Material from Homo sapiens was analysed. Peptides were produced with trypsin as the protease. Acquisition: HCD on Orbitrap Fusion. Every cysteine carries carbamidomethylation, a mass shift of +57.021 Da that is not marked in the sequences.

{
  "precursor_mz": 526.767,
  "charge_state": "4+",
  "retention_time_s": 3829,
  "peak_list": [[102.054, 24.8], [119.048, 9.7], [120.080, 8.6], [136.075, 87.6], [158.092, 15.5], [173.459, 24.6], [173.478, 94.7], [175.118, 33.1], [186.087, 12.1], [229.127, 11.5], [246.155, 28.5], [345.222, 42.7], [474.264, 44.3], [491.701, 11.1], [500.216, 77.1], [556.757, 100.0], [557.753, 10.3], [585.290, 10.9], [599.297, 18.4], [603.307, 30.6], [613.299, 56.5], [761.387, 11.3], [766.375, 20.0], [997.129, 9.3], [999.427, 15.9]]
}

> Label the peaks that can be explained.
immonium E: 102.054
immonium F: 120.080
immonium Y: 136.075
a(2): 158.092
y(1): 175.118
b(2): 186.087
y(2)-NH3: 229.127
y(2): 246.155
y(3): 345.222
y(4): 474.264
b(8)-NH3++: 491.701
b(8)++: 500.216
b(9)++: 556.757
y(5): 603.307
b(10)++: 613.299
y(6): 766.375
b(8): 999.427

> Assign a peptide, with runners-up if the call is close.
NAEFDRHELLIYEEVAR
Probability correct: 0.99